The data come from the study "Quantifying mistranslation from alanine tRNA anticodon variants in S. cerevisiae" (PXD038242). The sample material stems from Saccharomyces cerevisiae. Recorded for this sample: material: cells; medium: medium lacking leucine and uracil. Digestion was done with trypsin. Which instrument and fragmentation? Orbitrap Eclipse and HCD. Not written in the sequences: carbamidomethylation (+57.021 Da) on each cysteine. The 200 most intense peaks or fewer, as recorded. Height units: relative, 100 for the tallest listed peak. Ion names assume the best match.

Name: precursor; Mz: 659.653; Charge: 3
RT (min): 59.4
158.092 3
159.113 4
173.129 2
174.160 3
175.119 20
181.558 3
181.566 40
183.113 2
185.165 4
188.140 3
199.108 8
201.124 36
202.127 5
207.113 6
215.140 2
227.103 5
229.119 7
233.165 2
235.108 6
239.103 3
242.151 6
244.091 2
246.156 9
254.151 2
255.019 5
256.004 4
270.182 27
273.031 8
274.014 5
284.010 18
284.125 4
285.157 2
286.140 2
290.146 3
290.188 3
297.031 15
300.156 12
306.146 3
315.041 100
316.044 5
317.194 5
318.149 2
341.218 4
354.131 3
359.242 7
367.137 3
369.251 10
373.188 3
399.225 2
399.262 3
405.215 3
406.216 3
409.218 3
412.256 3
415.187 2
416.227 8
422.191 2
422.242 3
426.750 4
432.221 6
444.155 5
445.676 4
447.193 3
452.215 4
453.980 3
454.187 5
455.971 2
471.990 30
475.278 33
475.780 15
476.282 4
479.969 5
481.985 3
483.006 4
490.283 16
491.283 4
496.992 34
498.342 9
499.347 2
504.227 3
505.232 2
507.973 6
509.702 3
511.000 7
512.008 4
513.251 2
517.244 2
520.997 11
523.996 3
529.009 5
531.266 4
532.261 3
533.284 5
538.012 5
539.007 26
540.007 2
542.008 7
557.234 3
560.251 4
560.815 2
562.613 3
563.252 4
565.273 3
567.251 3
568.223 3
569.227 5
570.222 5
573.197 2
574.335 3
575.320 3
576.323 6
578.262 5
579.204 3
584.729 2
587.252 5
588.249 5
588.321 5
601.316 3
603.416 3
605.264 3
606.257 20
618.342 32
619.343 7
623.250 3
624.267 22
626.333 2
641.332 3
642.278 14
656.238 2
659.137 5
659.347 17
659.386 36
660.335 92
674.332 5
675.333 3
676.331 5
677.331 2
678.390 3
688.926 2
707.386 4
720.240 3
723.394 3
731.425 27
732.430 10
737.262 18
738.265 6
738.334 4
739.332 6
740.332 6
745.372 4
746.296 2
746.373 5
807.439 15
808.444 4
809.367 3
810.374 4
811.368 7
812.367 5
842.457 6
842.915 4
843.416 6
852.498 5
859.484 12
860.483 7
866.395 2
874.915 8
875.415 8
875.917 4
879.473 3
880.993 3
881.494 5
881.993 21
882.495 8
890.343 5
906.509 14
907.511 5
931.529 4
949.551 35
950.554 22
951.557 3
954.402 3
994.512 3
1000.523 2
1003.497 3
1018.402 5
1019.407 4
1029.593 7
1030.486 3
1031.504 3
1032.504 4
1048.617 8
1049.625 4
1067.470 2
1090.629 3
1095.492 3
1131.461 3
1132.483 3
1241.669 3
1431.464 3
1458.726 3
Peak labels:
201.124,a(2)
618.342,y(5)
731.425,y(6)
175.119,y(1)
490.283,y(4)
859.484,y(7)
732.430,y(6) isotope
246.156,y(2)
875.415,y(14)^2+ isotope
874.915,y(14)^2+
229.119,b(2)
359.242,y(3)
860.483,y(7) isotope
1029.593,y(8)
619.343,y(5) isotope
842.457,y(7)-NH3
843.416,y(14)-CH4SO^2+ isotope
202.127,a(2) isotope
875.917,y(14)^2+ 2nd isotope
842.915,y(14)-CH4SO^2+
491.283,y(4) isotope
601.316,y(5)-NH3
1458.726,y(12)-CH4SO
158.092,y(1)-NH3
1241.669,y(10)-CH4SO
866.395,b(14)^2+
Top hit: DLPEGCEM(+15.99)K(+42.01)QLQMLAR, fairly high, 90%
Calculated mass: 1975.9166 Da
Intensity explained: 17%
Backbone bonds with an ion: 9 of 15
Source protein: Constitutive acid phosphatase (PHO3, P24031)
Observed mass: 1975.937 Da
Order not fixed by the main ion series: D1-L2, P3-M8